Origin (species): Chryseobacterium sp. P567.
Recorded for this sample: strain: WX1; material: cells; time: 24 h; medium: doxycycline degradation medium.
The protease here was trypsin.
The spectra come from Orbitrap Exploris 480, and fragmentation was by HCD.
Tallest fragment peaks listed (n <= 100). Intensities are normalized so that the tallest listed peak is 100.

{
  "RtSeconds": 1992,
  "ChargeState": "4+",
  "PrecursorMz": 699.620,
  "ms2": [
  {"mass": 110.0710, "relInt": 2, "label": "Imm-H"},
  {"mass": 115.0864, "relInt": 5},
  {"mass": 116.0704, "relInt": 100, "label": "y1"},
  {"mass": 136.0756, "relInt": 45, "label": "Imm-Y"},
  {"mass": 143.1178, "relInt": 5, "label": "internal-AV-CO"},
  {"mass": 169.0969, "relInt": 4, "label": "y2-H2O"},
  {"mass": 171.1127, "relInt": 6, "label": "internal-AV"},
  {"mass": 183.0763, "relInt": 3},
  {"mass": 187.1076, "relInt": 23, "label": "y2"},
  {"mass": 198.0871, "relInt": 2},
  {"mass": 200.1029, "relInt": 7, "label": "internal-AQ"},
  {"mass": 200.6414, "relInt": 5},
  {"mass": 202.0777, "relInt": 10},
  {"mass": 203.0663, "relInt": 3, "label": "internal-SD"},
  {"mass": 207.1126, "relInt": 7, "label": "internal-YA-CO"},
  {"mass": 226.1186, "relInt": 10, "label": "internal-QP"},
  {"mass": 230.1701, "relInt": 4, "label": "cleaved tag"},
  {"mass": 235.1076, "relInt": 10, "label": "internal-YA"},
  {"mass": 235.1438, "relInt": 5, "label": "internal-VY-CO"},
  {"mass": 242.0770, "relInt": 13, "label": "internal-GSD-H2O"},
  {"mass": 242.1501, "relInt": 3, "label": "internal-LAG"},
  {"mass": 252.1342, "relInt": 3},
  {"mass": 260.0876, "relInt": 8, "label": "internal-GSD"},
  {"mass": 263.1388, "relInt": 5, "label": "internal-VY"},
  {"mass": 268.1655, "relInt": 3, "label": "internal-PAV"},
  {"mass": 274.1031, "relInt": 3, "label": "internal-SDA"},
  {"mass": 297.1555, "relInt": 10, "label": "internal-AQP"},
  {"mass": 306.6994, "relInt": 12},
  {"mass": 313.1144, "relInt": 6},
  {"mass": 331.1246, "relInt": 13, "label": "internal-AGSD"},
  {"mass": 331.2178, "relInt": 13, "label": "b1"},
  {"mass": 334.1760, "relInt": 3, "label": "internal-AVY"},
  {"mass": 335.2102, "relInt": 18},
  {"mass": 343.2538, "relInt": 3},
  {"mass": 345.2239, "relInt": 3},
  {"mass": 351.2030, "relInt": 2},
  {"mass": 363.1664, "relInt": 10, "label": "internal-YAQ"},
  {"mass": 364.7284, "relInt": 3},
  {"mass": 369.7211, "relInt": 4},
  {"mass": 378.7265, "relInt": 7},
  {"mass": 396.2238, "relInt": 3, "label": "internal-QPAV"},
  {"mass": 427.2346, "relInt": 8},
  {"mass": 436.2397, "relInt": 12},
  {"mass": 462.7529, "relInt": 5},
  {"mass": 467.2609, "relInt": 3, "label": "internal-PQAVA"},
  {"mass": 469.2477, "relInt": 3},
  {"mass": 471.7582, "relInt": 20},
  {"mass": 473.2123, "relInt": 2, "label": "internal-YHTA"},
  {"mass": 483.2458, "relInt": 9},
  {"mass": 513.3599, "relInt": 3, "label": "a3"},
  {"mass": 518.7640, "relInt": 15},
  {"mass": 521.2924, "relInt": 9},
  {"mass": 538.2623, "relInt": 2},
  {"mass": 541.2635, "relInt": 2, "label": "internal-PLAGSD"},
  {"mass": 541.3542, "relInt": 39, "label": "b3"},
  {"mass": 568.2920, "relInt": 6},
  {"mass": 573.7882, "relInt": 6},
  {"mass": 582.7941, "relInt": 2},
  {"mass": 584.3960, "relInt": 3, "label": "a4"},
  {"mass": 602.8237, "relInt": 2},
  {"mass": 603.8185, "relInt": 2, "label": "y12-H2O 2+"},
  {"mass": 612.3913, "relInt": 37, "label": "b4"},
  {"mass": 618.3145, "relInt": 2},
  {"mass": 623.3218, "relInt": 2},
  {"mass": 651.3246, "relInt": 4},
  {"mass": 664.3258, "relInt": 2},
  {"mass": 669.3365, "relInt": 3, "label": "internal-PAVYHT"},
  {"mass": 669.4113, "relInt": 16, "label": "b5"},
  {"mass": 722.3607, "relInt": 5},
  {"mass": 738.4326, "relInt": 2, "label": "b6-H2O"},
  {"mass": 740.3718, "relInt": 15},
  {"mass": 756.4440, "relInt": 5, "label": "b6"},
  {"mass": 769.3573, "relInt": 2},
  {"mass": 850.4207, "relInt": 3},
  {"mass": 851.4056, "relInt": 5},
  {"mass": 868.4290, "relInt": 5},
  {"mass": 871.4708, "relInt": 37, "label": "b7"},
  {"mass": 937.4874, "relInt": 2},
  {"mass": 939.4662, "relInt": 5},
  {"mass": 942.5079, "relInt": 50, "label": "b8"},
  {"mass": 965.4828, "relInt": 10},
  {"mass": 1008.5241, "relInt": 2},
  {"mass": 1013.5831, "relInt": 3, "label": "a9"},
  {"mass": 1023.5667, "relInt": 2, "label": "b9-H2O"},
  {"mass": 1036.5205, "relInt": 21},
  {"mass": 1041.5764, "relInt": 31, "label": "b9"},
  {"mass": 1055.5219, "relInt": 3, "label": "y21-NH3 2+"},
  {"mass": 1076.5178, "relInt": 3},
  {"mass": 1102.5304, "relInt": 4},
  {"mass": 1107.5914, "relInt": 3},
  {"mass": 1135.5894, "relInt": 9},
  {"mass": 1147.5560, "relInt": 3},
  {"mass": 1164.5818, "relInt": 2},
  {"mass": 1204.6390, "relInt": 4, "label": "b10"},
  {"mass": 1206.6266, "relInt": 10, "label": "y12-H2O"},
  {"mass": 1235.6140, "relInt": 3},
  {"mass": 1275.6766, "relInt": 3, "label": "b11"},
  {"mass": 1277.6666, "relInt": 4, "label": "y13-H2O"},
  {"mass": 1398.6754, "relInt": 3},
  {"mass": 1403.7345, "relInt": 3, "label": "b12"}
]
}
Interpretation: (tmt)-TPLAGSDAVYAQPAVYHTAPQAVAAP, high, 99%
Modified residues: a TMT 6/10/11-plex tag on the N-terminus
Monoisotopic mass: 2794.4493 Da
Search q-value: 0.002